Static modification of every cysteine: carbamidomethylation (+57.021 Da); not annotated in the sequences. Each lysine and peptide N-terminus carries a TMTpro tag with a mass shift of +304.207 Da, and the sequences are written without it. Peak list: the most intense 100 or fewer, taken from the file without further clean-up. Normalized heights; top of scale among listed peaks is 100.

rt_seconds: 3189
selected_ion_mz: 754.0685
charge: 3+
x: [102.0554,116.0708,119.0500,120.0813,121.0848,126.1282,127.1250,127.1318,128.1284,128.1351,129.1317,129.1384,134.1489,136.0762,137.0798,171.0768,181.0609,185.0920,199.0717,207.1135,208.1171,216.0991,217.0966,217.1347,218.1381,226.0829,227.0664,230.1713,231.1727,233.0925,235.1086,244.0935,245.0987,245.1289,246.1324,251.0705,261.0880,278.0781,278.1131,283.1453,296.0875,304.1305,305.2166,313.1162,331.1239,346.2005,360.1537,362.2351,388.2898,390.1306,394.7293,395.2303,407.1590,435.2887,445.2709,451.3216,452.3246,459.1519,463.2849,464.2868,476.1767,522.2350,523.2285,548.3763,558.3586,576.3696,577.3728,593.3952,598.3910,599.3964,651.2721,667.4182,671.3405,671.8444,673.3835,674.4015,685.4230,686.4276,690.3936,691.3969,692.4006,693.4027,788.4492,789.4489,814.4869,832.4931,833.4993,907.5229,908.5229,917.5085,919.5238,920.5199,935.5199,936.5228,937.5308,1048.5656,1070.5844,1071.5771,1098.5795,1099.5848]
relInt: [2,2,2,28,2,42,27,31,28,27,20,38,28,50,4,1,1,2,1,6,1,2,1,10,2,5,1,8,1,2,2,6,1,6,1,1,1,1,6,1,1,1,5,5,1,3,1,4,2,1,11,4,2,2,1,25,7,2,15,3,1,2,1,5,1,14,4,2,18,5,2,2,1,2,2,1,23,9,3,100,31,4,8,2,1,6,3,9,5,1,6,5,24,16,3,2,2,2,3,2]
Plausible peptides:
  GTIDPFYNESFSFK, near certain, 99%
Mods: only the fixed ones | Calculated monoisotopic mass: 2259.1709 Da | Explained intensity: 92% | Backbone bonds with an ion: 13 of 13 | Organism: Mus musculus
Matched peaks:
immonium E 102.06
immonium F 120.08
immonium F isotope 121.08
reporter 126.13
reporter 127.13
reporter 127.13
reporter 128.13
reporter 128.14
reporter 129.13
reporter 129.14
reporter 134.15
immonium Y 136.08
immonium Y isotope 137.08
SF-28 internal 207.11
SF-28 internal isotope 208.12
NE-28 internal 216.10
SF-18 internal 217.10
PF-28 internal 217.13
PF-28 internal isotope 218.14
NE-18 internal 226.08
SF internal 235.11
NE internal 244.09
NE internal isotope 245.10
PF internal 245.13
PF internal isotope 246.13
YN internal 278.11
tag ion 305.22
NES-18 internal 313.12
NES internal 331.12
DPF internal 360.15
b1 362.24
YNE internal 407.16
a2 435.29
b2-18 445.27
y1 451.32
y1 isotope 452.32
b2 463.28
b2 isotope 464.29
PFYN internal 522.24
a3 548.38
b3-18 558.36
b3 576.37
b3 isotope 577.37
y2 598.39
y2 isotope 599.40
y3-18 667.42
b4-18 673.38
y3 685.42
y3 isotope 686.43
b4 691.40
b4 isotope 692.40
b4 2nd isotope 693.40
b5 788.45
b5 isotope 789.45
y4-18 814.49
y4 832.49
y4 isotope 833.50
a6 907.52
a6 isotope 908.52
b6-18 917.51
y5 919.52
y5 isotope 920.52
b6 935.52
b6 isotope 936.52
b6 2nd isotope 937.53
y6 1048.57
a7 1070.58
b7 1098.58
b7 isotope 1099.58

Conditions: The sample was obtained from Mus musculus. Conditions of this sample: material: medial prefrontal cortex. Enzyme: trypsin. The experiment used Orbitrap Fusion Lumos as its mass spectrometer.